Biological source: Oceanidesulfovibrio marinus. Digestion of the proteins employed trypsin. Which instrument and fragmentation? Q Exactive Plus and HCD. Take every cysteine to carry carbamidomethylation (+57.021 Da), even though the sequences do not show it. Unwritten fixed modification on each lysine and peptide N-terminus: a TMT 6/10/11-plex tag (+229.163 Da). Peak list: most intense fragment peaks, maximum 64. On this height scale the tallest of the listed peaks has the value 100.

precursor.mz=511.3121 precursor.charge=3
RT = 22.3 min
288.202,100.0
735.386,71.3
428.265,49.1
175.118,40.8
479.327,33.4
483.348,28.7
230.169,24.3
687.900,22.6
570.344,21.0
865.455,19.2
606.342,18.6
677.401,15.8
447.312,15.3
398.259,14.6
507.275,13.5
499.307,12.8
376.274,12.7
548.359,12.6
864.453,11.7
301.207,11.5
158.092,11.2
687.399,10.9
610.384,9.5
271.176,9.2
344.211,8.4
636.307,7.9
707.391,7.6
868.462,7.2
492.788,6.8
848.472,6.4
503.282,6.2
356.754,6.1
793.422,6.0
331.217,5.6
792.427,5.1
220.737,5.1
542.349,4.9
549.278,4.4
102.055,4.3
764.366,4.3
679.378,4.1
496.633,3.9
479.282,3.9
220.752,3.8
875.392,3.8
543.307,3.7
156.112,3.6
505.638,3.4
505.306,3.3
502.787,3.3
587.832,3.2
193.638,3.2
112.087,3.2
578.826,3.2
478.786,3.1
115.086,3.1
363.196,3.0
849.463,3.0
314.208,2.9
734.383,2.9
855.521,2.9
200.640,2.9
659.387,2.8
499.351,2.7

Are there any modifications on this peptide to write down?
No, none to report.

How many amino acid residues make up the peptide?
9 amino acid residues.

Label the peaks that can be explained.
376.274: y_1; 447.312: y_2; 548.359: y_3; 677.401: y_4; 792.427: y_5; 193.638: b_1^2; 499.351: b_2; 314.208: b_3^2; 855.521: b_5; 428.265: b_5^2; 492.788: b_6^2; 543.307: b_7^2; 578.826: b_8^2; 659.387: y_4-18; 610.384: b_3-17; 505.306: p-18^3; 505.638: p-17^3; 102.055: imm E; 112.087: imm R-17; 230.169: cleaved tag

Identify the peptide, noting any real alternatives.
1) RLQIDETAK	very high, 99%